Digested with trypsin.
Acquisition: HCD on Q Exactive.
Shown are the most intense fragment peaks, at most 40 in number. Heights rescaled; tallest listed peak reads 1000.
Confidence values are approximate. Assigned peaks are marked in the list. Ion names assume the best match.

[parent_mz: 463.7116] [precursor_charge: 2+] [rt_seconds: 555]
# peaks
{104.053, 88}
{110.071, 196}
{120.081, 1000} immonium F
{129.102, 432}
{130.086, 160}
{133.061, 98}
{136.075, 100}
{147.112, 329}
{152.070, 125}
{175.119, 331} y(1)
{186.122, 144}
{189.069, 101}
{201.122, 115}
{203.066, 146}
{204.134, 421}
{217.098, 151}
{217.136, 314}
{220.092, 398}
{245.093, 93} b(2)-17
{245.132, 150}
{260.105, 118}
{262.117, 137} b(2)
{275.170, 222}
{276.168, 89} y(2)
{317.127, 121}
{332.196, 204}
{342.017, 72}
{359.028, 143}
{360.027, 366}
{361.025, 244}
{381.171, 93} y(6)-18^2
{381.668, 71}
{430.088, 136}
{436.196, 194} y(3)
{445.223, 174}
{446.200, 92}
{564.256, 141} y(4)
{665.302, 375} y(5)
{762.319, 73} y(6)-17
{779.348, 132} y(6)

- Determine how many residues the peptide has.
  The peptide has 7 residues.

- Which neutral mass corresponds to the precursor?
  The m/z less the proton mass (1.00728), all multiplied by 2, is 925.409 Da.

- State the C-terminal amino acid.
  That is arginine (R).

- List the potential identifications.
  FNTQC(cam)TR (confidence 99%)

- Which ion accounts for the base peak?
  Peak m/z 120.081 -> immonium F: the immonium ion of phenylalanine.